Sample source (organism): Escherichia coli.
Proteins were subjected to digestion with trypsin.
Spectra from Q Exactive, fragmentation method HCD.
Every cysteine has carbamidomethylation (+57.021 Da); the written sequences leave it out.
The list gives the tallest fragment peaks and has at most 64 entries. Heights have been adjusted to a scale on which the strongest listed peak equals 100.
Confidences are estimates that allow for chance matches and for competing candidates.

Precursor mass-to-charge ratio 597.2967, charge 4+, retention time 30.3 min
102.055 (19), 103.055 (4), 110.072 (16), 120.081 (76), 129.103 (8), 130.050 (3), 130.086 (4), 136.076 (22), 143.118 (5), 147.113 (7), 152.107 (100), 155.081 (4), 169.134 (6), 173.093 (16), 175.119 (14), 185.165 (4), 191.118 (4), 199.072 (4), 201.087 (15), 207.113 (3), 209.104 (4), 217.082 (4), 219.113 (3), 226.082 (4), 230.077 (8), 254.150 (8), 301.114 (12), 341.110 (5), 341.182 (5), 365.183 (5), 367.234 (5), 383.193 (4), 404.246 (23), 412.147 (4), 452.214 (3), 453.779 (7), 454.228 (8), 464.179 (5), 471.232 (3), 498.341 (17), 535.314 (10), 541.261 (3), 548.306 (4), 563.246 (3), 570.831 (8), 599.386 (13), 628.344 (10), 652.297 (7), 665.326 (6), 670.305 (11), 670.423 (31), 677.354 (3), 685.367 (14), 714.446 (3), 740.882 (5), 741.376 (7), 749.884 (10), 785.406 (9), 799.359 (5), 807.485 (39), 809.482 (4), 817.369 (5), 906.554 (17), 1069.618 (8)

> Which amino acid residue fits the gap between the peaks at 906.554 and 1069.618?
The interval measures 163.064 and matches tyrosine (Y), residue mass 163.063.

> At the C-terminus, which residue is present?
The residue is arginine (R).

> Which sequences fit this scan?
AEGK[Crotonyl]SEFAENDAYVHATPLIR
Estimated confidence: high

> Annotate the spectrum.
y1 = 175.119; y4 = 498.341; y5 = 599.386; y6 = 670.423; y7 = 807.485; y7++ = 404.246; y8 = 906.554; y8++ = 453.779; y9 = 1069.618; y9++ = 535.314; y10++ = 570.831; y11++ = 628.344; y12++ = 685.367; y13++ = 749.884; y14++ = 785.406; b2 = 201.087; b4 = 454.228; b5 = 541.261; b6 = 670.305; b7 = 817.369; y13-H2O++ = 740.882; y13-NH3++ = 741.376; b6-H2O = 652.297; b7-H2O = 799.359; a2 = 173.093; int FA-CO = 191.118; int SE-H2O = 199.072; int HA = 209.104; int SE = 217.082; int FA = 219.113; int ND = 230.077; int GK[Crotonyl] = 254.150; int NDA = 301.114; int GK[Crotonyl]S = 341.182; int EGK[Crotonyl]-H2O = 365.183; int EGK[Crotonyl] = 383.193; int NDAY = 464.179; Imm-E = 102.055; Imm-H = 110.072; Imm-F = 120.081; Imm-Y = 136.076

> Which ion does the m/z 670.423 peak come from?
The ion y6 accounts for m/z 670.423: the last 6 residues (ATPLIR), charge 1+.

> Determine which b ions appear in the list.
b2, b4, b5, b6 and b7.

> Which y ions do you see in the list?
y1, y4, y5, y6, y7, y8, y9, y10, y11, y12, y13 and y14.